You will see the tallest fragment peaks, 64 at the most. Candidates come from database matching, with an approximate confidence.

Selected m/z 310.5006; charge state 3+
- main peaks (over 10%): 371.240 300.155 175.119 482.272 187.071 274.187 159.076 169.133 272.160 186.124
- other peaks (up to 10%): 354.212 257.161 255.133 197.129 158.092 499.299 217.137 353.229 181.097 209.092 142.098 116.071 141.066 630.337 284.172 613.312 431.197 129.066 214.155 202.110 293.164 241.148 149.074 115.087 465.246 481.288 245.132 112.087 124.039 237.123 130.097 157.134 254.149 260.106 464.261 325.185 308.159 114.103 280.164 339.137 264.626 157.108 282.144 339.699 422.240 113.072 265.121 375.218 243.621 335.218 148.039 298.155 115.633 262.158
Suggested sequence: DALMQPVR, very strong
Chemical formula: C39H68N12O12S; Theoretical neutral mass: 928.4800 Da; Explained intensity: 86%; Organism: Homo sapiens
Annotation: 112.087 imm R-NH3 | 157.108 y1-H2O | 158.092 y1-NH3 | 159.076 a2 | 169.133 PV-CO internal | 175.119 y1 | 186.124 y3^2 | 187.071 b2 | 197.129 PV internal | 217.137 LM-CO internal | 245.132 LM internal | 257.161 y2-NH3 | 260.106 MQ internal | 272.160 a3 | 274.187 y2 | 282.144 b3-H2O | 300.155 b3 | 325.185 QPV internal | 353.229 y3-H2O | 354.212 y3-NH3 | 371.240 y3 | 431.197 b4 | 465.246 p^2 | 481.288 y4-H2O | 482.272 y4-NH3 | 499.299 y4 | 613.312 y5-NH3 | 630.337 y5

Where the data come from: The sample analysed here came from Homo sapiens. The digesting enzyme was trypsin. Ion dissociation was performed by HCD.